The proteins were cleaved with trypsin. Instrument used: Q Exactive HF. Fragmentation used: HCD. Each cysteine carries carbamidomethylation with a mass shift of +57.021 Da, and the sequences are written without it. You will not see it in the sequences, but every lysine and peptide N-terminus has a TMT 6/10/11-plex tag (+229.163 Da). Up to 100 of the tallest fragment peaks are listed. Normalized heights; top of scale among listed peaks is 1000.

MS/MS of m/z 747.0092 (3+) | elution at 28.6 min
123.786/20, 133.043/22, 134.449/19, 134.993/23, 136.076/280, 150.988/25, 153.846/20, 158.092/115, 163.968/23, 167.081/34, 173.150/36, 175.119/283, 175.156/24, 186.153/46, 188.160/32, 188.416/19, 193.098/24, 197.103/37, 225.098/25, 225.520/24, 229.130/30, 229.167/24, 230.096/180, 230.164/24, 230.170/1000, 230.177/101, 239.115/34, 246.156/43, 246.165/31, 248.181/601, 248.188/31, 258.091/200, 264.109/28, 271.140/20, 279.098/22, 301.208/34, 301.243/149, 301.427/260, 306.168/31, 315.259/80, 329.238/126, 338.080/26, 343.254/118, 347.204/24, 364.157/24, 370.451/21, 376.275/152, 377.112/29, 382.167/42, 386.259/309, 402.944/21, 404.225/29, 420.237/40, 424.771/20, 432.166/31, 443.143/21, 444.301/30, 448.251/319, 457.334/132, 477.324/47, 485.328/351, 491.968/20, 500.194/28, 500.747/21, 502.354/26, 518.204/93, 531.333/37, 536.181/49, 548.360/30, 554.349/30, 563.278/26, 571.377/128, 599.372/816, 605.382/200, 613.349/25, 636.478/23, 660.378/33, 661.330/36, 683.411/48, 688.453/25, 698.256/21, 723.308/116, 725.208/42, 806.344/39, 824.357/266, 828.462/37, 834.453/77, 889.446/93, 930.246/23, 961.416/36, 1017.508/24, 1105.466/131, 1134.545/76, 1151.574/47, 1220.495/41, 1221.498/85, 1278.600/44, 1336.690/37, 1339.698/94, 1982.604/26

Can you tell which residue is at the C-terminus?
Arginine, symbol R.

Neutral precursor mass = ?
Take the m/z, subtract 1.00728, multiply what remains by 3, and you get 2238.006 Da.

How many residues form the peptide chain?
It has 18 residues.

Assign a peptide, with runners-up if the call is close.
VGVNPCYDGSHTCDTTAR
P(correct): 99%

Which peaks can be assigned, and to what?
230.170 → intact tag
599.372 → b4
485.328 → b3
448.251 → y4
386.259 → b2
175.119 → y1
136.076 → imm(Y)
824.357 → y7
258.091 → int. PC
230.096 → int. PC-CO
301.243 → a1
457.334 → a3
1105.466 → y10
571.377 → a4
329.238 → b1
723.308 → y6
158.092 → y1-NH3
1134.545 → b8
536.181 → int. PCYD
1278.600 → b10
246.156 → y2
1220.495 → y11
806.344 → y7-H2O
197.103 → int. SH-CO
961.416 → y8
239.115 → int. HT
229.130 → y2-NH3
377.112 → int. TCD
563.278 → y5
225.098 → int. SH
347.204 → y3
133.043 → imm(C(cam))
279.098 → int. YD
271.140 → int. GVN

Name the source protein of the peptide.
Nidogen-2 (Nid2, O88322), residues 781 to 798 (shared; other genes: 1).

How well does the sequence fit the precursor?
With a calculated m/z of 747.0072, the error comes to +2.7 ppm.